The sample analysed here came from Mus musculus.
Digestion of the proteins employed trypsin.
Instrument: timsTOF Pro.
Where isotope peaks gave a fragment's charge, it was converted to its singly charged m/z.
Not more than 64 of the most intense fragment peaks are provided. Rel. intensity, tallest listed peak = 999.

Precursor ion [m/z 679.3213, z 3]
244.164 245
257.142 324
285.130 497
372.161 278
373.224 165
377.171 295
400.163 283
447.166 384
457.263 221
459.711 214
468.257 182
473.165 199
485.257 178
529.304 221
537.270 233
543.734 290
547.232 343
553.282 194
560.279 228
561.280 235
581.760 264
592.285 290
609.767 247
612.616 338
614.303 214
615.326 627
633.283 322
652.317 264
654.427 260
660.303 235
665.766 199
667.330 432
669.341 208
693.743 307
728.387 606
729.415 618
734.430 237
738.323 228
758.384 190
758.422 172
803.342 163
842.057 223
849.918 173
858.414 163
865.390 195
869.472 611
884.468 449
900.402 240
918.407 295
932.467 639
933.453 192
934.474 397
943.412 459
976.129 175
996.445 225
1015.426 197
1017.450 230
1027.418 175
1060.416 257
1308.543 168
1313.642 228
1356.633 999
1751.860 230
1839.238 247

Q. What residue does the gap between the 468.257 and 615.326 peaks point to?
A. Spacing 147.069 -> phenylalanine (F), residue mass 147.068.

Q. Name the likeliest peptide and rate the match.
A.
- FHDFLGNSWGM[+15.9949]LFSHPK - 99%

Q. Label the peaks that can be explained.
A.
932.467 y8
615.326 y5
285.130 b2
547.232 b4
257.142 a2
918.407 b8
543.734 b9-H2O++
400.163 b3
372.161 a3
244.164 y2
900.402 b8-H2O
660.303 b5
459.711 b8++
468.257 y4
1308.543 b11
858.414 y7-NH3

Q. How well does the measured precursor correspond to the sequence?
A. The calculated m/z comes out at 679.3210, for an error of +0.5 ppm.

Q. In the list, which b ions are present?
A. b2, b3, b4, b5, b8 and b11.

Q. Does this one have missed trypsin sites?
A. No, none.

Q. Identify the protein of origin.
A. Peroxiredoxin-6 (Prdx6b, Q8BG37), residues 25 to 41.